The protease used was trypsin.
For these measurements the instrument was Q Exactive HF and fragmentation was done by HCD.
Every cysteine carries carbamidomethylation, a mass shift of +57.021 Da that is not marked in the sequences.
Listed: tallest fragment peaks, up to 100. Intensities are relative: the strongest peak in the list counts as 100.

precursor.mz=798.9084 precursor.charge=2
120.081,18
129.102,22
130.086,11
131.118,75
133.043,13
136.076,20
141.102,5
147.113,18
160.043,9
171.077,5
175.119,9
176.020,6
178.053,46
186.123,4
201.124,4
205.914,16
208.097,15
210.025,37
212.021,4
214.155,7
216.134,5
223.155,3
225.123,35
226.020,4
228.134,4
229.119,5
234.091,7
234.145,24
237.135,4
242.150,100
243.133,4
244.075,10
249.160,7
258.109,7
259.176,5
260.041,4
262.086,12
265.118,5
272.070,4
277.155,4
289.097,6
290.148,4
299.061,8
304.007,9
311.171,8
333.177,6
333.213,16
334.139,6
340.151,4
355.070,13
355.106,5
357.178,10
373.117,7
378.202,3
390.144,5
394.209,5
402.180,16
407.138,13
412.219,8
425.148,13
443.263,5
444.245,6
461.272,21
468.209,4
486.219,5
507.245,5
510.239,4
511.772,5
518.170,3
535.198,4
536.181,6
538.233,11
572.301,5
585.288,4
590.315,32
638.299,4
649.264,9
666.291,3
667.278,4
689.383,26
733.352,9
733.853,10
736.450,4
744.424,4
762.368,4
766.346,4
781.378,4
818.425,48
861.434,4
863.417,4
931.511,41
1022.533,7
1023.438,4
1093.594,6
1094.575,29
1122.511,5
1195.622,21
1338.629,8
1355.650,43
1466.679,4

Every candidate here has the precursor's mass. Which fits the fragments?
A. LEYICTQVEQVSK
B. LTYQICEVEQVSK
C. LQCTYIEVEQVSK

LQCTYIEVEQVSK, option C. Matches among the b and y ions: 7 for A, 8 for B and 14 for C.

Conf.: probable, 90%
Fragment annotation:
129.102 → y1-H2O
130.086 → y1-NH3
133.043 → Imm-C(cam)
136.076 → Imm-Y
147.113 → y1
201.124 → int(EV-CO)
214.155 → a2
216.134 → y2-H2O
225.123 → b2-NH3
228.134 → int(QV)
229.119 → int(EV)
234.091 → int(CT-CO)
234.145 → y2
242.150 → b2
243.133 → int(IE)
244.075 → int(CT-H2O)
249.160 → int(YI-CO)
258.109 → int(EQ)
262.086 → int(CT)
265.118 → int(TY)
277.155 → int(YI)
289.097 → int(QC)
333.213 → y3
357.178 → int(VEQ)
378.202 → int(TYI)
390.144 → int(QCT)
402.180 → b3
407.138 → int(CTY-H2O)
425.148 → int(CTY)
443.263 → y4-H2O
444.245 → y4-NH3
461.272 → y4
486.219 → int(EVEQ)
507.245 → int(TYIE)
538.233 → int(CTYI)
572.301 → y5-H2O
590.315 → y5
638.299 → a5
649.264 → b5-NH3
666.291 → b5
689.383 → y6
733.352 → y12-H2O++
733.853 → y12-H2O++ isotope
818.425 → y7
931.511 → y8
1094.575 → y9
1195.622 → y10
1338.629 → y11-NH3
1355.650 → y11
1466.679 → y12-NH3